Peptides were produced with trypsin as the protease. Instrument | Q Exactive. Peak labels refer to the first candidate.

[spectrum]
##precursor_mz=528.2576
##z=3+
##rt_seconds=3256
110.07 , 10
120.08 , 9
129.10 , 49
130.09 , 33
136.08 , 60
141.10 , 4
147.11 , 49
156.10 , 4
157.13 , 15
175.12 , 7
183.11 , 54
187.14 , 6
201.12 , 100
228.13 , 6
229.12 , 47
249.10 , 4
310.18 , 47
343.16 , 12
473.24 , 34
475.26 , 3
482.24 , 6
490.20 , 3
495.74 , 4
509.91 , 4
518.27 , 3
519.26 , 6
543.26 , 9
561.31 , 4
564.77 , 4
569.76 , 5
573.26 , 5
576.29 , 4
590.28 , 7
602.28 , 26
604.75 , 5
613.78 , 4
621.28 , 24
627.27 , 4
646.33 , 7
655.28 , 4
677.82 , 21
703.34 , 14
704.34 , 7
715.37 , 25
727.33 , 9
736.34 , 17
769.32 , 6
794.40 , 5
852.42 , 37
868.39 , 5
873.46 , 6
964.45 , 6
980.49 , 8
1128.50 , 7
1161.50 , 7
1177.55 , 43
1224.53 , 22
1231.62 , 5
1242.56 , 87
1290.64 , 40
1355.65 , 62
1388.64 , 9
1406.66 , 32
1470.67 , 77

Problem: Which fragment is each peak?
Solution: 201.12 a2+ | 136.08 Imm-Y | 129.10 y1-H2O+ | 147.11 y1+ | 229.12 b2+ | 310.18 y2+ | 1290.64 y10-CH4SO+ | 473.24 y3+ | 130.09 y1-NH3+ | 602.28 y4+ | 715.37 y5+ | 621.28 y9++ | 1224.53 y9-NH3+ | 677.82 y10++ | 343.16 int(DIN) | 110.07 Imm-H | 543.26 int(HLEY) | 980.49 y7+ | 228.13 int(IN) | 482.24 b8-H2O++ | 964.45 b8-NH3+ | 490.20 int(DINM(ox))

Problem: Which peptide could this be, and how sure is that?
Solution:
1) LDINM(ox)QHLEYYK (secure)

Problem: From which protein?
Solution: Male fertility factor kl5 (kl-5, Q5LJN5), residues 379 to 390.

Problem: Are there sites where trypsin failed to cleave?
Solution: Missed cleavages: none.

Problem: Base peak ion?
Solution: m/z 201.12: a2+, the first 2 residues (LD), charge 1+, minus CO.

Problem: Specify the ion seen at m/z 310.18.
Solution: Ion y2+ is the peak at m/z 310.18: the last 2 residues (YK), charge 1+.